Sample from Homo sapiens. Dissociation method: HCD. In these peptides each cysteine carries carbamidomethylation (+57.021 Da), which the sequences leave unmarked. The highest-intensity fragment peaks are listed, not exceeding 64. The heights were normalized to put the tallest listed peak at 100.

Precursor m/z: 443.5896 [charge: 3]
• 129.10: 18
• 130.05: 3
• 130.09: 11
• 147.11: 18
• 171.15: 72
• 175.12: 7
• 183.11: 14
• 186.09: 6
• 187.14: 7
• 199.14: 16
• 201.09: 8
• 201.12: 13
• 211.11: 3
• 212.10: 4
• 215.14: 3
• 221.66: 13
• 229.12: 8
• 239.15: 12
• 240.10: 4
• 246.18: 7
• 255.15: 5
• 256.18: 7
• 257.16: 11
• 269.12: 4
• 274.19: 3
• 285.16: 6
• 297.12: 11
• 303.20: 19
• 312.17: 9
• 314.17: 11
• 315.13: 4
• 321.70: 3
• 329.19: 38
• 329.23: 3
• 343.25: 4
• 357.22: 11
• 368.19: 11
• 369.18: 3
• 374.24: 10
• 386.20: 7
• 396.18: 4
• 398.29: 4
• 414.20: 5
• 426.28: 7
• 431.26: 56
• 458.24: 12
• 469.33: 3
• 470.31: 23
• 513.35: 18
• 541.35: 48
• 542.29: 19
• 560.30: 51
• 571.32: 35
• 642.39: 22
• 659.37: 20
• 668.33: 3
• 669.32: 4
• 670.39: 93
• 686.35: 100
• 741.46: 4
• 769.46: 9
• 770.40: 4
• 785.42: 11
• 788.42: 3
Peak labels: 129.10 y1-H2O; 130.09 y1-NH3; 147.11 y1; 186.09 internal-GAG; 187.14 internal-TI-CO; 201.09 internal-AE; 201.12 internal-EV-CO; 211.11 internal-EV-H2O; 215.14 internal-TI; 229.12 internal-EV; 239.15 b2-NH3; 246.18 y2; 256.18 b2; 285.16 internal-GAGV; 303.20 y3; 314.17 internal-IAE; 315.13 internal-EGAG; 329.23 a3; 357.22 b3; 374.24 y4; 431.26 y5; 470.31 b4; 513.35 a5; 541.35 b5; 542.29 b11++; 560.30 y6; 642.39 a6; 659.37 y7; 670.39 b6; 741.46 a7; 769.46 b7; 770.40 y8-H2O; 788.42 y8
Peptide: VRTIAEVEGAGVK
Probability: 0.99
Modified residues: none; Monoisotopic mass: 1327.7460 Da; Explained intensity: 57%; Species: Homo sapiens; Neutral mass: 1327.747 Da